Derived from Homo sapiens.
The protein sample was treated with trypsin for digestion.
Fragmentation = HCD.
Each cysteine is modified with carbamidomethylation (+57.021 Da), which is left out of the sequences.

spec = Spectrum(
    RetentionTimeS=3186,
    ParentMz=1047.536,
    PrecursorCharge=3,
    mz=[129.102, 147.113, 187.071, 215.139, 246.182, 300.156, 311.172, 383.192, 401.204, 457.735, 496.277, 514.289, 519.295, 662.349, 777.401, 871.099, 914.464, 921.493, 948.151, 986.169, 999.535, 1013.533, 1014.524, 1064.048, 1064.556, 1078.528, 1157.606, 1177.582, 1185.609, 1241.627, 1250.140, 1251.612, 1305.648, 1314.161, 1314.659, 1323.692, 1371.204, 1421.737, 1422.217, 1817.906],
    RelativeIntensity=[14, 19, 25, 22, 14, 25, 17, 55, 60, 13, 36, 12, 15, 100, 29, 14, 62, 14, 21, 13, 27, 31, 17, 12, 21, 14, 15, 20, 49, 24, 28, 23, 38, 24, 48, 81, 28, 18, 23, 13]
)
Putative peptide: GEITIQEGWEGVKSGFVPNVVHSSEEVVK
Confidence: 99%
Modifications: none | Monoisotopic mass: 3139.5826 Da | Share of listed intensity explained: 80% | From protein: Ras-related protein Rab-39B (RAB39B, Q96DA2) | Protein's organism: Homo sapiens | Order taken from the database: G1-E2, G8-W9, G11-V12, K13-V17, P18-V20, S23-V27
Fragment annotation: 147.113 (y(1)), 246.182 (y(2)), 777.401 (y(7)), 914.464 (y(8)), 457.735 (y(8)^2+), 1013.533 (y(9)), 1323.692 (y(12)), 662.349 (y(12)^2+), 921.493 (y(17)^2+), 999.535 (y(19)^2+), 1064.048 (y(20)^2+), 1185.609 (y(22)^2+), 1250.140 (y(23)^2+), 1314.161 (y(24)^2+), 187.071 (b(2)), 300.156 (b(3)), 401.204 (b(4)), 514.289 (b(5)), 1817.906 (b(17)), 129.102 (y(1)-H2O), 1241.627 (y(23)-NH3^2+), 1305.648 (y(24)-NH3^2+), 383.192 (b(4)-H2O), 496.277 (b(5)-H2O), 215.139 (int IT), 311.172 (int VPN), 1064.556 (y(20)^2+ isotope), 1314.659 (y(24)^2+ isotope)